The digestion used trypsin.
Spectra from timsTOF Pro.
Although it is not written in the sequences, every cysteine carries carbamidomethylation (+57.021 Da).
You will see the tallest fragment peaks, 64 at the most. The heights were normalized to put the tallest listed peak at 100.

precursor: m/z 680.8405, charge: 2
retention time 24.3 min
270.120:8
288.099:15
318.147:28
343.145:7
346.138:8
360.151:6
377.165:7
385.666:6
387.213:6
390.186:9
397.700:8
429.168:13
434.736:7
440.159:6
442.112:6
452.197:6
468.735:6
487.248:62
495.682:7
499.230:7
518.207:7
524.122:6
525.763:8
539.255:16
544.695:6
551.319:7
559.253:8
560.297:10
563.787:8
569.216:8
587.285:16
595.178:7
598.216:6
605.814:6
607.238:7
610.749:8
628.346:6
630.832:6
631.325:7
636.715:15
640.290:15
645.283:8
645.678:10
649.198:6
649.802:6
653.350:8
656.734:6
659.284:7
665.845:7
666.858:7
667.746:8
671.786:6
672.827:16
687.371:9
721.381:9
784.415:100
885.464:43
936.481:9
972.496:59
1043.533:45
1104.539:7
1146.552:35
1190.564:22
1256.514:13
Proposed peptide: AVM[+15.9949]ASTPISPENK - very strong
Chemical formula: C57H97N15O21S
Theoretical neutral mass: 1359.6704 Da
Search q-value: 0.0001
Residues the ladder does not order: A1-V2, P7-S9, P10-K13
Labelled peaks: 318.147 (b3), 487.248 (y4), 559.253 (b6-H2O), 784.415 (y7), 885.464 (y8), 972.496 (y9), 1043.533 (y10), 1190.564 (y11)